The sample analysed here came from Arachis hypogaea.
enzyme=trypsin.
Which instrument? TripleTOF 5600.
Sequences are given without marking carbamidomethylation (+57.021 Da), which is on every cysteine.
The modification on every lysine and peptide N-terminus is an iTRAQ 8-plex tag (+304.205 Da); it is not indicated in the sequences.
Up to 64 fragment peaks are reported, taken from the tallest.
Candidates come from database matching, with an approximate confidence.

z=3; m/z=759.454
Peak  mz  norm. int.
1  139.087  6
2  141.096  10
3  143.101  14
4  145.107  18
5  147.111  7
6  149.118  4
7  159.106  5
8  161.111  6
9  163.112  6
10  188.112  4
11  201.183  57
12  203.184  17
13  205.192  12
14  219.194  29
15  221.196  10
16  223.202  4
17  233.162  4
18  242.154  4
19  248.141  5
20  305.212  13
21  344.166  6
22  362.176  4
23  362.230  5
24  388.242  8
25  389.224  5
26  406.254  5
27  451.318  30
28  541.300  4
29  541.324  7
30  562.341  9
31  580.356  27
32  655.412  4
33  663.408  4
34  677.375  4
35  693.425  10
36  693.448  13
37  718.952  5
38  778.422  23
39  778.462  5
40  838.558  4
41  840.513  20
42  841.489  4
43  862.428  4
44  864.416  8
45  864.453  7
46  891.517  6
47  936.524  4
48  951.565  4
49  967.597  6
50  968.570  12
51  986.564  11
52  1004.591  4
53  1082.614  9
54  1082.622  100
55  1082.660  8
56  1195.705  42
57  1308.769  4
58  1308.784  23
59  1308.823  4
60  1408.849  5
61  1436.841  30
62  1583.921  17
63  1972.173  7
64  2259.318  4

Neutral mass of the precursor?
Take the m/z, subtract 1.00728, multiply what remains by 3, and you get 2275.340 Da.

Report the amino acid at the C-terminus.
The residue is lysine (K).

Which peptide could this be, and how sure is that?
{"TKEDIIQFIEK": "99%"}

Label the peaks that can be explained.
b4 = 1082.62, b5 = 1195.71, y1 = 451.32, b7 = 1436.84, y2 = 580.36, b6 = 1308.78, y4 = 840.51, b8 = 1583.92, y3 = 693.45, intact tag = 305.21, y5 = 968.57, y2-H2O = 562.34, y6^2+ = 541.32, b3 = 967.60, b1 = 406.25, a7 = 1408.85, b2 = 838.56, internal KED = 677.38